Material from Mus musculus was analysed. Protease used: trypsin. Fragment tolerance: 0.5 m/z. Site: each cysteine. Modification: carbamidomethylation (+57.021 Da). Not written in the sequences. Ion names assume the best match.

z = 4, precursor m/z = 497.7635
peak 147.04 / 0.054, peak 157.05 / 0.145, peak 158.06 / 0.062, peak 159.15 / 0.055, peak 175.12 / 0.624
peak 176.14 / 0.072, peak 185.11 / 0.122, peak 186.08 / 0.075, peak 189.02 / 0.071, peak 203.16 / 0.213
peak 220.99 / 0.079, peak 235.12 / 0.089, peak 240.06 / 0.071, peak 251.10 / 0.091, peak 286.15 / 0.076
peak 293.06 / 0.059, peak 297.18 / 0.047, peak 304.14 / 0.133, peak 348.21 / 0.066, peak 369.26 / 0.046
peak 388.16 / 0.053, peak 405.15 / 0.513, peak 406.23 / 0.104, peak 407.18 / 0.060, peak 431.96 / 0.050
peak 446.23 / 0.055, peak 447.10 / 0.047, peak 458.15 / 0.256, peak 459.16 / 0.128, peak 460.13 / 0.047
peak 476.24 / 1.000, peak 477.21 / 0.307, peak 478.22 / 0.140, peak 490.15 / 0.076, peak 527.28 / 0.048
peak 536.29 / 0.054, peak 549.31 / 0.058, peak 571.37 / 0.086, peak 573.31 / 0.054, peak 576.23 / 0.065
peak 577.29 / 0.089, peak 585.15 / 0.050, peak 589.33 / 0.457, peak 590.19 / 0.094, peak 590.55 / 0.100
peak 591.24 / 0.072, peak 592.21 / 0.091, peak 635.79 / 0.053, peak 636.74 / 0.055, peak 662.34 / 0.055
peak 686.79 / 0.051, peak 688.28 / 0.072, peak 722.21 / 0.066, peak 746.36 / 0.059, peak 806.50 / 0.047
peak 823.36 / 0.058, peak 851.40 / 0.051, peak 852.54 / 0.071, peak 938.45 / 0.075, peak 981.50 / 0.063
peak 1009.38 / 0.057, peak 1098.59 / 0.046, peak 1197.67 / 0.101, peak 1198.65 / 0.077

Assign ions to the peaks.
y1 (175.12), y2 (304.14), y3 (405.15), y4 (476.24), y5 (589.33), y7 (851.40), b7 (823.36), y1-H2O (157.05), y2-H2O (286.15), y3-NH3 (388.16), y4-H2O (458.15), y5-H2O (571.37), b2-H2O (185.11), b2 or y3(2+) (203.16), y3 M+1 (406.23), y4 M+1 (477.21), y5 M+1 (590.19)

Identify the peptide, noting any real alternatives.
1) TTSEKYLGKEYVIATER, probability 99%

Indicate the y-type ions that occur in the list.
y1, y2, y3, y4, y5 and y7.

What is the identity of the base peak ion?
For m/z 476.24, the assignment is y4: the last 4 residues (ATER), charge 1+.

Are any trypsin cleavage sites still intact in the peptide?
2, on the C-terminal side of K5 and K9.